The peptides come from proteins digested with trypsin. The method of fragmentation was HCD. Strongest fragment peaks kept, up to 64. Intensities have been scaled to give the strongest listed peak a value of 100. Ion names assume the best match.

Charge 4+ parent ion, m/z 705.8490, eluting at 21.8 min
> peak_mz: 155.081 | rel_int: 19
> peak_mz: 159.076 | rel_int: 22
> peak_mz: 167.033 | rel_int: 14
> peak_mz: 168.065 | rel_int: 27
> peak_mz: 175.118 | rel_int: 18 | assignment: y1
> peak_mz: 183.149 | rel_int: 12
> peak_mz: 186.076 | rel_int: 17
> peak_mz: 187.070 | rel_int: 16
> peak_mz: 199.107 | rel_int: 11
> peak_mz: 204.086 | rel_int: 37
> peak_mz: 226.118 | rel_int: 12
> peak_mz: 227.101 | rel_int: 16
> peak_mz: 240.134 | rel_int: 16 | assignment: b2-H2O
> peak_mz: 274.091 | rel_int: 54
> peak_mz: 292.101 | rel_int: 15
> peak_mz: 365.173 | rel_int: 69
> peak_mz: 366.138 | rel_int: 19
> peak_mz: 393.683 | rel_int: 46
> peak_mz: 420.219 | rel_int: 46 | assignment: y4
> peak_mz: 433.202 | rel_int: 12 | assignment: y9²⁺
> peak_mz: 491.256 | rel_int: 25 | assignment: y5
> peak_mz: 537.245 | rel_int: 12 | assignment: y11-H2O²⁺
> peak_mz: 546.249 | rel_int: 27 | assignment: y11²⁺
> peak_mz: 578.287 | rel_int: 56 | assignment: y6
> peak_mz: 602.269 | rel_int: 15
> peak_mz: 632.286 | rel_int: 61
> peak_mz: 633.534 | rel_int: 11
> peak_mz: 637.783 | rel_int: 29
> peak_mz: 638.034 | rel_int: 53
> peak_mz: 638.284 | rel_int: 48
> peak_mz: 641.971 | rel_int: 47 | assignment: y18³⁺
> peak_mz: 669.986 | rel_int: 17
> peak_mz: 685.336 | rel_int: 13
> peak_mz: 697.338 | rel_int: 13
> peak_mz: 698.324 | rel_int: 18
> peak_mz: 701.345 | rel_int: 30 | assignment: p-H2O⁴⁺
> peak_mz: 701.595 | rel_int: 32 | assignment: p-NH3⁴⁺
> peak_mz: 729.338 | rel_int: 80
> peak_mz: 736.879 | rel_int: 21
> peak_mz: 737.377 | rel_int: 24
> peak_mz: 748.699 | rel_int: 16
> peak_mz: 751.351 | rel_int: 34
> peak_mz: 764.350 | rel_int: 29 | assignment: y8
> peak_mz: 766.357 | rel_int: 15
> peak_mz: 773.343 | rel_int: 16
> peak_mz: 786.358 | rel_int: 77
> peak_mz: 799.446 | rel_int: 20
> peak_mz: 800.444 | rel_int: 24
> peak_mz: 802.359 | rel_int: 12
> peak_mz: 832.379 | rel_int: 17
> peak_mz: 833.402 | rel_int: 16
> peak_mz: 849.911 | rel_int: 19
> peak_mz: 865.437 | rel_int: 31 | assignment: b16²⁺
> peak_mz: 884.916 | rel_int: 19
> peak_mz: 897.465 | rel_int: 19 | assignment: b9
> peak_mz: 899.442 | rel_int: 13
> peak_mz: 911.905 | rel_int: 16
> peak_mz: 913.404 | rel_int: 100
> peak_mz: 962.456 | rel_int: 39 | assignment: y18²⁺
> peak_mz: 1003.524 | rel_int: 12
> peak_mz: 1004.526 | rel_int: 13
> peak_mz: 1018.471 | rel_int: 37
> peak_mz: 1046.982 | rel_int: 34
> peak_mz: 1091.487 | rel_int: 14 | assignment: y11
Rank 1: EKPPLSASSPQQRPPEPETGESAGTSR
ID confidence: very likely, 90%
Formula: C117H190N36O45 | Monoisotopic mass: 2819.3686 Da | Error: -0.6 ppm | Share of listed intensity explained: 26% | Cleavages seen: 8 of 26 | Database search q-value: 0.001 | Measured neutral mass: 2819.367 Da | Cleavage: one end was not made by the enzyme | Residues whose order the peaks leave open: E1-S9, P10-E16, P17-E18, G20-E21, G24-S26